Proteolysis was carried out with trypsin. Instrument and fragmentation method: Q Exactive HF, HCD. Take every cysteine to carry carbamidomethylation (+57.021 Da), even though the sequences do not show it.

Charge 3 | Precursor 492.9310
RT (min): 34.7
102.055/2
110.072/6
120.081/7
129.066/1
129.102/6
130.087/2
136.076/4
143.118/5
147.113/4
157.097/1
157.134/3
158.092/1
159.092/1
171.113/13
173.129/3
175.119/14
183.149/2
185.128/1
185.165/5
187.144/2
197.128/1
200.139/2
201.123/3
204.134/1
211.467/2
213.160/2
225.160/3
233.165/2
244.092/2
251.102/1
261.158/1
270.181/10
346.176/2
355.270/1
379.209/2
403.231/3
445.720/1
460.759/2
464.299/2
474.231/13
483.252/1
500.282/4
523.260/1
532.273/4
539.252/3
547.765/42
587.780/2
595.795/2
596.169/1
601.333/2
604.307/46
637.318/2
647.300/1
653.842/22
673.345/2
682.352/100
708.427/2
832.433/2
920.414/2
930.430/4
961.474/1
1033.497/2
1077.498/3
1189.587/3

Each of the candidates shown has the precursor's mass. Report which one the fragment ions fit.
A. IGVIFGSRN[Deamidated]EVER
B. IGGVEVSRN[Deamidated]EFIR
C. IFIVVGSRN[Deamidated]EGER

A - IGVIFGSRN[Deamidated]EVER. The number of matched b and y ions is 12 for A, 5 for B and 3 for C.

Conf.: very strong, 99%
Peaks accounted for:
mz,ion
175.119,y1
403.231,y3
532.273,y4
647.300,y5
445.720,y7 2+
474.231,y8 2+
547.765,y9 2+
604.307,y10 2+
653.842,y11 2+
682.352,y12 2+
171.113,b2
270.181,b3
158.092,y1-NH3
930.430,y8-NH3
1077.498,y9-NH3
539.252,y9-NH3 2+
1189.587,y10-H2O
595.795,y10-NH3 2+
673.345,y12-H2O 2+
143.118,a2
129.102,internal GV-CO
157.097,internal GV
185.165,internal VI-CO
213.160,internal VI
233.165,internal IF-CO
261.158,internal IF
102.055,E immonium
120.081,F immonium